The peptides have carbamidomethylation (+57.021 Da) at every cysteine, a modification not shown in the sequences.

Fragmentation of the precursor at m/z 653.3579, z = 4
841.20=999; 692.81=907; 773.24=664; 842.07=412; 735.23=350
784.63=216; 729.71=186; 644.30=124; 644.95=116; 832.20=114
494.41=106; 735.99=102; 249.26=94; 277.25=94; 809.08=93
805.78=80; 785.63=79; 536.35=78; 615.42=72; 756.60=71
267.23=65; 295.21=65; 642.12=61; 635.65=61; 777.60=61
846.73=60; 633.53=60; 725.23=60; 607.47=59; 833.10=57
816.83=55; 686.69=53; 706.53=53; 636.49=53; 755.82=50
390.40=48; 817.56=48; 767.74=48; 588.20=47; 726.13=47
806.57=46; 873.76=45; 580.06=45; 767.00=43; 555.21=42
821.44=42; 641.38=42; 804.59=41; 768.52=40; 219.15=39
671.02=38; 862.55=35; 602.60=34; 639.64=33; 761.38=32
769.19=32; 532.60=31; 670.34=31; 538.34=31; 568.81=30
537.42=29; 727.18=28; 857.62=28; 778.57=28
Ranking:
* YMLQPAKDQSTDGATLLAVLPIHK: 90%
Modifications: none
Elemental formula: C117H192N30O35S
Theoretical neutral mass: 2609.3887 Da
Matched intensity: 37%
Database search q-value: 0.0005
Protein match: G-protein coupled receptors family 3 profile domain-containing protein (A0A8W8K829)
Organism: Magallana gigas
Precursor neutral mass: 2609.402 Da
Fragment matches: {"y4": 494.41, "y5": 607.47, "y6": 706.53, "y7": 777.60, "y20+++": 692.81, "y21+++": 735.23, "y22+++": 773.24, "b2": 295.21, "b4": 536.35, "b2-H2O": 277.25, "b5-H2O": 615.42, "b4 iso1": 537.42, "y7 iso1": 778.57}

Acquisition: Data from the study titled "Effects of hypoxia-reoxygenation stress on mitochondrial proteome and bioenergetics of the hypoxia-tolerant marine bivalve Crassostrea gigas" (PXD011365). Species of origin: Magallana gigas. Recorded for this sample: material: gill mitochondria; extract: phosphoprotein-enriched mitochondrial proteins. The enzyme used for digestion was trypsin. Low-resolution MS/MS; allow 0.5 m/z on fragment masses.